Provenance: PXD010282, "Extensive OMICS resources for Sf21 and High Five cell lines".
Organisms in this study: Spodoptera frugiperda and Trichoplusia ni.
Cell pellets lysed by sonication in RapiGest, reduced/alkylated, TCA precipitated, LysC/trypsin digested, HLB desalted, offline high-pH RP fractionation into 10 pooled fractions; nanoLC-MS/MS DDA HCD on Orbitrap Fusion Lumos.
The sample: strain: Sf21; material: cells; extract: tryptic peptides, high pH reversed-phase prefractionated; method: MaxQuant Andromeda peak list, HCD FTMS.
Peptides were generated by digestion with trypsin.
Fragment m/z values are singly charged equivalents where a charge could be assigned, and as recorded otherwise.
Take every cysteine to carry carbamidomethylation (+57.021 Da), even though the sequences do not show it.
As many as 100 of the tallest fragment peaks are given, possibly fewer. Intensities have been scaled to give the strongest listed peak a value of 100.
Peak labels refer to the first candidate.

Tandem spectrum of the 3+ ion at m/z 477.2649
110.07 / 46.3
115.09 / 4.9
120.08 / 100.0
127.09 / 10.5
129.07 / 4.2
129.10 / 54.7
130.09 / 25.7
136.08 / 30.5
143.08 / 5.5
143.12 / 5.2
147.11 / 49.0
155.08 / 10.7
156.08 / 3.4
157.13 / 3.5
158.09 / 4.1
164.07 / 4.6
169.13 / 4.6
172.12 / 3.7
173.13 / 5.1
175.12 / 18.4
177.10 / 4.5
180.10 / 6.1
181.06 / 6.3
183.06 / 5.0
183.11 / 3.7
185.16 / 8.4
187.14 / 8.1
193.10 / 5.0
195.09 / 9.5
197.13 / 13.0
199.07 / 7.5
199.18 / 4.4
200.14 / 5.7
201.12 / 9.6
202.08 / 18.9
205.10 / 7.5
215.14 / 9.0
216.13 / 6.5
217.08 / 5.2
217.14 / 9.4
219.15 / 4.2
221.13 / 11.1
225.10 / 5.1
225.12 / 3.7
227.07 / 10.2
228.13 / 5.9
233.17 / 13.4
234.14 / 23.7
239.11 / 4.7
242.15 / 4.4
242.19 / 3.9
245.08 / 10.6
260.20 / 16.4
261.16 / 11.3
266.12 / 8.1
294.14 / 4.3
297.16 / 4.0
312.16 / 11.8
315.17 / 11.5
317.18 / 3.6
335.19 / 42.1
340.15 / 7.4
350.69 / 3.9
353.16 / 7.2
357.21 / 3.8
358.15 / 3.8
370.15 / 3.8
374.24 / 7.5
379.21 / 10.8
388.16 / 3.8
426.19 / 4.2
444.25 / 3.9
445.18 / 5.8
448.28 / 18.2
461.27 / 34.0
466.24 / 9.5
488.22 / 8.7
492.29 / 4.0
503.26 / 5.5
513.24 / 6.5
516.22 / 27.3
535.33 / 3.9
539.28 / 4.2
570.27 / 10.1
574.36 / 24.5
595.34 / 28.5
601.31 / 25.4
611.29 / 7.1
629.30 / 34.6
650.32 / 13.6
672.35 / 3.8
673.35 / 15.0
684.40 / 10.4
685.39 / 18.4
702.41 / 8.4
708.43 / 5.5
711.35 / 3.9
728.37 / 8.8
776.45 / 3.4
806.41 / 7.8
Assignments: 110.07 [imm(H)]; 129.10 [y1-18]; 130.09 [y1-17]; 136.08 [imm(Y)]; 147.11 [y1]; 242.15 [int(GAL)]; 242.19 [y2-18]; 260.20 [y2]; 266.12 [int(HGA)]; 297.16 [int(LSN-18)]; 315.17 [int(LSN)]; 353.16 [int(SHGA)]; 357.21 [y3-17]; 370.15 [b3-18]; 374.24 [y3]; 379.21 [int(HGAL)]; 388.16 [b3]; 444.25 [y4-17]; 445.18 [b4]; 461.27 [y4]; 488.22 [a5]; 516.22 [b5]; 574.36 [y5]; 601.31 [a6]; 611.29 [b6-18]; 629.30 [b6]; 684.40 [y6-18]; 685.39 [y6-17]; 702.41 [y6]; 728.37 [b7]
Best candidate: YSHGALVQLSNLK [confident]
Modifications: none; Elemental formula: C64H104N18O19; Precursor mass error: +0.2 ppm; Intensity explained: 43%; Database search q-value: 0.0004; Organism: Spodoptera frugiperda; Residues the ladder does not order: Y1-H3